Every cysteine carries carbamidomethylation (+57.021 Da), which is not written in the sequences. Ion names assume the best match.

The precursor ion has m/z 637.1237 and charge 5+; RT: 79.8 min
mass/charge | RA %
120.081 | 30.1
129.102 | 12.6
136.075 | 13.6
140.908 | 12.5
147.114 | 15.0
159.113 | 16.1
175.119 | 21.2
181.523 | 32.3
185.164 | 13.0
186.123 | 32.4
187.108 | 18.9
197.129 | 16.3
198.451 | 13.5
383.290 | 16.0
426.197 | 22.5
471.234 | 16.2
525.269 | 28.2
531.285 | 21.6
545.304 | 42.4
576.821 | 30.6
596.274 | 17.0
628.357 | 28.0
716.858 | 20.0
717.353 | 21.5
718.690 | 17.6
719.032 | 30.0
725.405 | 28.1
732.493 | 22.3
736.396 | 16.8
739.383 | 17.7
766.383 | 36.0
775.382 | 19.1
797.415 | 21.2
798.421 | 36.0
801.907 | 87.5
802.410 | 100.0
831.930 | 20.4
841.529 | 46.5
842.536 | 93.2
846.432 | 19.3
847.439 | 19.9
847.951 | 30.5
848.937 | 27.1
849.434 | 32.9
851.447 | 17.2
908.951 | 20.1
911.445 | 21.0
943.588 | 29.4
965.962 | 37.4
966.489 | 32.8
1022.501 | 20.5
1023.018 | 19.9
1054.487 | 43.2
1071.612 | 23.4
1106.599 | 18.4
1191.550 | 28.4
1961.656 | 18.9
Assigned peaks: 175.119: y1 +R, 739.383: y6, 1054.487: y8 +WE, 1191.550: y9 +H, 596.274: y9(2+), 716.858: y11(2+) +QL, 766.383: y12(2+) +V, 801.907: y13(2+) +A, 851.447: y14(2+) +V, 908.951: y15(2+) +D, 965.962: y16(2+) +N, 1022.501: y17(2+) +L, 797.415: b7, 911.445: b8 +N, 426.197: y7-17(2+), 525.269: int PVDNV, 136.075: Y immonium, 802.410: y13(2+) iso1
Rank 1: EKDIPVDNVQLNDVAVQLHWEEGYSKR
Certainty: very high
Alternatives: n/a
Modifications: none
Molecular formula: C140H217N39O46
Theoretical neutral mass: 3180.5840 Da
Precursor error: -0.6 ppm
Matched intensity: 37%
Backbone bonds with an ion: 13 of 26
Protein match: Eukaryotic translation initiation factor 3 subunit B (TGME49_222860, A0A125YS99)
Protein positions: 477-503

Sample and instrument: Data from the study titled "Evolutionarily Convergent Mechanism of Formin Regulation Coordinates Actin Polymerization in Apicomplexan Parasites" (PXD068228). Organism: Toxoplasma gondii ME49. Recorded for this sample: strain: ME49; extract: in-gel tryptic digest. Digest: trypsin. Instrument | Orbitrap Eclipse.